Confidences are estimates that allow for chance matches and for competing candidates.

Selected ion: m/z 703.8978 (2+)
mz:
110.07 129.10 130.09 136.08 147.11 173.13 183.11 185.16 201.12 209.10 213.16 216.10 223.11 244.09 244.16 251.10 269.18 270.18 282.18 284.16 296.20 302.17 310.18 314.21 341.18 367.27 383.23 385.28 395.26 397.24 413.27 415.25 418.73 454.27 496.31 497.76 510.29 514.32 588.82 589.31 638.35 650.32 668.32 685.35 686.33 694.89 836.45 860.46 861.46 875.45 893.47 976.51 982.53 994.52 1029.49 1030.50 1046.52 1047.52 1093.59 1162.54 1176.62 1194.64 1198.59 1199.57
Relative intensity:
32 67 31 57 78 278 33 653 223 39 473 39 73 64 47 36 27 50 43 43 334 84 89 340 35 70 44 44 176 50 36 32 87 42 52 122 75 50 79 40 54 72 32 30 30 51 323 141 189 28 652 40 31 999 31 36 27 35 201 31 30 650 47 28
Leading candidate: IVTVTGPTQSIYK
ID confidence: firm, 99%
Modifications: none
Error: -0.5 ppm
Share of listed intensity explained: 82%
Backbone bonds with an ion: 9 of 12
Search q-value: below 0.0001
Source protein: K Homology domain-containing protein (NEZAVI_LOCUS10655, A0A9P0HGN8)
Position in protein: 62-74
Order not shown by the fragments: I1-V2, P7-T8, S10-I11
Marked peaks: 129.10 = y1-H2O | 130.09 = y1-NH3 | 136.08 = imm. Y | 147.11 = y1 | 173.13 = int(VT-CO) | 183.11 = int(VT-H2O) | 185.16 = a2 | 201.12 = int(VT) | 213.16 = b2 | 216.10 = int(QS) | 284.16 = int(TVT-H2O) | 296.20 = b3-H2O | 302.17 = int(TVT) | 310.18 = y2 | 314.21 = b3 | 385.28 = a4 | 395.26 = b4-H2O | 413.27 = b4 | 418.73 = y7²⁺ | 496.31 = b5-H2O | 497.76 = y9²⁺ | 510.29 = y4 | 514.32 = b5 | 588.82 = y11-H2O²⁺ | 589.31 = y11-NH3²⁺ | 638.35 = y5 | 694.89 = parent-H2O²⁺ | 836.45 = y7 | 893.47 = y8 | 976.51 = y9-H2O | 994.52 = y9 | 1093.59 = y10 | 1176.62 = y11-H2O | 1194.64 = y11

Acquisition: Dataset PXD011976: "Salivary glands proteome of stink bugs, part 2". The material is from Nezara viridula. Conditions of this sample: material: salivary glands; sex and stage: mature female; extract: soluble protein extract, trypsin digest. For digestion, trypsin was used. The mass spectrometer used for acquisition was Q Exactive Plus.